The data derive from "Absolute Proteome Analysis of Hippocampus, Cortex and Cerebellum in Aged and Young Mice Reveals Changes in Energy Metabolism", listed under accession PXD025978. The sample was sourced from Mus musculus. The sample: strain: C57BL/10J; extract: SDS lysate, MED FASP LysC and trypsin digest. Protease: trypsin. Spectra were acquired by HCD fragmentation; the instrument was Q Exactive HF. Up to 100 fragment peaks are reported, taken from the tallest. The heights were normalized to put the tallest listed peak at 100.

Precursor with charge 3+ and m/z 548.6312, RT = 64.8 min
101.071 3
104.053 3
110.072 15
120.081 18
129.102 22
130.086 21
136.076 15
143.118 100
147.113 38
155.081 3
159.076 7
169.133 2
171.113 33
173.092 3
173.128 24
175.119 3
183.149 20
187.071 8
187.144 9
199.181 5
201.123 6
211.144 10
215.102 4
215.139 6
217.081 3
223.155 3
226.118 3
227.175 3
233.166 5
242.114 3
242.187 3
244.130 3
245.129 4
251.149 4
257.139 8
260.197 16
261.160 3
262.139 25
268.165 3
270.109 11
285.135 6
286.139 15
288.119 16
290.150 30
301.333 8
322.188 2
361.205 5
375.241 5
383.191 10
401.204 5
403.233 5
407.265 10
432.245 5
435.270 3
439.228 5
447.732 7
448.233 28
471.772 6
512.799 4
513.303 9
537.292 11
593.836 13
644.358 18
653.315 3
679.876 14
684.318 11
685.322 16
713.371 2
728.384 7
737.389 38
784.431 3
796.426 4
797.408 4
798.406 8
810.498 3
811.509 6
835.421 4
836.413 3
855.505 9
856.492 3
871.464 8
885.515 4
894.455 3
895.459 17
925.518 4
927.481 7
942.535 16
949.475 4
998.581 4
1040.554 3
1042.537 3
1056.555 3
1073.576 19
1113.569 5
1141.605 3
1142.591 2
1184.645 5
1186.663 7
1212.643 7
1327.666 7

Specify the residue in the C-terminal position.
It is lysine (K).

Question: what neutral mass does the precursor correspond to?
Take the m/z, subtract 1.00728, multiply what remains by 3, and you get 1642.872 Da.

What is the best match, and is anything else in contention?
  AVDATLMSPRGIAVDK (prob. 0.99)

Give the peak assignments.
ion	m/z
a2	143.118
y14++	737.389
y1	147.113
b2	171.113
y2	262.139
y1-H2O	129.102
y1-NH3	130.086
y10	1073.576
y12++	644.358
y9	942.535
internal DAT	288.119
b3	286.139
y13++	679.876
y11++	593.836
internal DAT-H2O	270.109
y10++	537.292
y8	855.505
internal TL-CO	187.144
internal DA	187.071
y14-H2O++	728.384
b12	1212.643
y11	1186.663
internal DA-CO	159.076
internal TL	215.139
y9++	471.772
y4	432.245
internal DATL	401.204
a12	1184.645
y3	361.205
internal VD	215.102
y9-NH3	925.518
y2-H2O	244.130
immonium M	104.053
internal AT-H2O	155.081
y10-NH3	1056.555
internal AT	173.092
b10	1042.537

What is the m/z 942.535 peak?
The peak at m/z 942.535 is the ion y9, which here means the last 9 residues (SPRGIAVDK), charge 1+.

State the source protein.
Teneurin-2 (Tenm2, Q9WTS5), residues 1340 to 1355.

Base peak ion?
The ion a2 accounts for m/z 143.118: the first 2 residues (AV), charge 1+, minus CO.

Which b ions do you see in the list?
b2, b3, b10 and b12.